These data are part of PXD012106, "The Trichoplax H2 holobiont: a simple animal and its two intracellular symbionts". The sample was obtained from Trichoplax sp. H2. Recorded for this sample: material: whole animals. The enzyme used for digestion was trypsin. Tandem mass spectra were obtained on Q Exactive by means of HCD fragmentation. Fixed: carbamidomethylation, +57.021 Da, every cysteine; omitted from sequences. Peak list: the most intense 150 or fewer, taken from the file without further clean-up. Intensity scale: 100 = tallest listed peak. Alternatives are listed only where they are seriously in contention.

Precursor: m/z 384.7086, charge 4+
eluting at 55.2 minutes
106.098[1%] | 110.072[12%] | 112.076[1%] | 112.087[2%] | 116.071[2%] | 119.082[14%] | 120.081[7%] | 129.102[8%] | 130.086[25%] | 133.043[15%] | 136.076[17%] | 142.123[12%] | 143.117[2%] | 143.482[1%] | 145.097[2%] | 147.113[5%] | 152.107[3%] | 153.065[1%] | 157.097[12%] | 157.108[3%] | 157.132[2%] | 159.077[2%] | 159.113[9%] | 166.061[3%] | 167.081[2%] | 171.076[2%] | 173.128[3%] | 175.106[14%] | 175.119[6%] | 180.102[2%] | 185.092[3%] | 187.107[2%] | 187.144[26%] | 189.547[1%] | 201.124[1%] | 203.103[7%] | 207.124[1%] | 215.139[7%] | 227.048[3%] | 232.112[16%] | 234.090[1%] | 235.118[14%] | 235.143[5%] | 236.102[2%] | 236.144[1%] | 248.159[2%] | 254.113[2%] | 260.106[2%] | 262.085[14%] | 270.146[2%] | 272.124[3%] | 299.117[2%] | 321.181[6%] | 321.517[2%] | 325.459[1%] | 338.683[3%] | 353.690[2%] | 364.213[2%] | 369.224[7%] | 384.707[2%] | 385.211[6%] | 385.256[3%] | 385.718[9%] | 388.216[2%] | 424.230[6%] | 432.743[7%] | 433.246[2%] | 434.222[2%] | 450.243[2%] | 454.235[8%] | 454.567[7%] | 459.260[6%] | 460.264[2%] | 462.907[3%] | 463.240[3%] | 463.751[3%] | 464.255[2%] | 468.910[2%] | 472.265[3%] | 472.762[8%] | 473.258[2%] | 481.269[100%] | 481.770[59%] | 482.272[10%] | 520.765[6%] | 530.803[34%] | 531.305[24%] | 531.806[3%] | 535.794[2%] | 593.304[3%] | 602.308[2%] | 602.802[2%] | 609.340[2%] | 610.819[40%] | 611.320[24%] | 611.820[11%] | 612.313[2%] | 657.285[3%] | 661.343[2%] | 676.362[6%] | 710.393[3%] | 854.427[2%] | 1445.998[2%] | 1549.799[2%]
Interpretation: ITTCVPHTTRPPR
How sure: confident
Modified residues: only the fixed ones | Calculated mass: 1534.8038 Da | Share of listed intensity explained: 65% | Cleavages seen: 8 of 12 | Observed mass: 1534.805 Da
Fragment annotation: 175.119 [y1 +R]; 369.224 [y3 +PP]; 364.213 [y6^2 +TTR]; 432.743 [y7^2 +H]; 481.269 [y8^2 +P]; 321.181 [y8^3]; 530.803 [y9^2 +V]; 610.819 [y10^2 +C]; 661.343 [y11^2 +T]; 215.139 [b2 +IT]; 157.108 [y1-H2O]; 609.340 [y5-NH3]; 710.393 [y6-NH3]; 424.230 [y7-NH3^2]; 472.265 [y8-H2O^2]; 602.308 [y10-NH3^2]; 187.144 [a2]; 384.707 [precursor^4]; 175.106 [TT-CO internal]; 185.092 [TT-H2O internal]; 203.103 [TT internal]; 207.124 [PH-CO internal]; 232.112 [CV-CO internal]; 234.090 [TC-CO internal]; 235.118 [PH internal]; 260.106 [CV internal]; 262.085 [TC internal]; 110.072 [imm. H]; 112.087 [imm. R-NH3]; 133.043 [imm. C(cam)]; 321.517 [y8^3 isotope]; 433.246 [y7^2 isotope]; 481.770 [y8^2 isotope]; 482.272 [y8^2 2nd isotope]; 531.305 [y9^2 isotope]; 531.806 [y9^2 2nd isotope]; 611.320 [y10^2 isotope]; 611.820 [y10^2 2nd isotope]